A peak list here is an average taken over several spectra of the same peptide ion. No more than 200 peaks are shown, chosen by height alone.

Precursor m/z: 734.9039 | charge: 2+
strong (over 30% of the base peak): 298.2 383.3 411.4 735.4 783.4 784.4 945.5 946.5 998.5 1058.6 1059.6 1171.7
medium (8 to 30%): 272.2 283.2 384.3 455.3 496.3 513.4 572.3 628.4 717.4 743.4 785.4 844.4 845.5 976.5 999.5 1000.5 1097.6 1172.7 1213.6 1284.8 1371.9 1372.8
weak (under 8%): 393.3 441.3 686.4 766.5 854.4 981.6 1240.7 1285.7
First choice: PSLLITTDDQLPR
Probability: 0.99
Lower-ranked matches: none found
Modified residues: none
Monoisotopic mass: 1467.7933 Da
Bond coverage: 10 of 12
Protein: Enterobactin synthase component F (entF, P11454)
Protein positions: 553-565
Organism: Escherichia coli
Peak annotations: 272.2 (y2), 513.4 (y4), 628.4 (y5), 743.4 (y6), 844.4 (y7), 945.5 (y8), 1058.6 (y9), 1171.7 (y10), 1284.8 (y11), 1371.9 (y12), 686.4 (y12^2), 298.2 (b3), 411.4 (b4), 393.3 (b4-H2O), 383.3 (a4), 496.3 (y4-NH3 or a5), 845.5 (y7 isotope), 946.5 (y8 isotope), 1059.6 (y9 isotope), 1172.7 (y10 isotope), 1285.7 (y11 isotope), 1372.8 (y12 isotope)

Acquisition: Origin (species): Escherichia coli. Dissociation method: HCD. Fragment masses are of low resolution, good to about 0.5 m/z.